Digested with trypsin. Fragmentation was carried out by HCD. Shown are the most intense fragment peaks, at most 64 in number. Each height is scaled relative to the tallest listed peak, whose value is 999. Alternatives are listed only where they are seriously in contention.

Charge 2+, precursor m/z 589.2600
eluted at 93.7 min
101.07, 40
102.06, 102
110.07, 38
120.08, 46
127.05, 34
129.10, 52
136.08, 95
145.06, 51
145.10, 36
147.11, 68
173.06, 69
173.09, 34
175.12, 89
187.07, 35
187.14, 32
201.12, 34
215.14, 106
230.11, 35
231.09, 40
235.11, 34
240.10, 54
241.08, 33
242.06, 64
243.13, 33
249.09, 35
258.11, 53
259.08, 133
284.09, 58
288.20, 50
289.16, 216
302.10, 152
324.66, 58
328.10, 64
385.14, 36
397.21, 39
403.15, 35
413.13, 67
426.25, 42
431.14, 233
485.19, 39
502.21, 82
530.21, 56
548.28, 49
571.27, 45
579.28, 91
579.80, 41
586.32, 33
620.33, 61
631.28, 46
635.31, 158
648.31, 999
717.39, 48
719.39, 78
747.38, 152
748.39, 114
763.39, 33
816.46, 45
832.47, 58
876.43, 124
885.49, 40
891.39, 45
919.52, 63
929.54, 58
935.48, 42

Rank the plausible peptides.
N(+0.98)GEEVPFDNR - high

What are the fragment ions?
102.06 (Imm-E), 120.08 (Imm-F), 145.06 (a2), 173.06 (b2), 175.12 (y1), 187.07 (int GE), 284.09 (b3-H2O), 289.16 (y2), 302.10 (b3), 324.66 (y5++), 403.15 (a4), 413.13 (b4-H2O), 431.14 (b4), 530.21 (b5), 631.28 (y5-NH3), 648.31 (y5), 747.38 (y6), 876.43 (y7)

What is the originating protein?
Titin (TTN, Q8WZ42), residues 13696 to 13705.

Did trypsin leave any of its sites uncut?
None.

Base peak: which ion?
The ion observed at m/z 648.31 is y5. It represents the last 5 residues (PFDNR), charge 1+.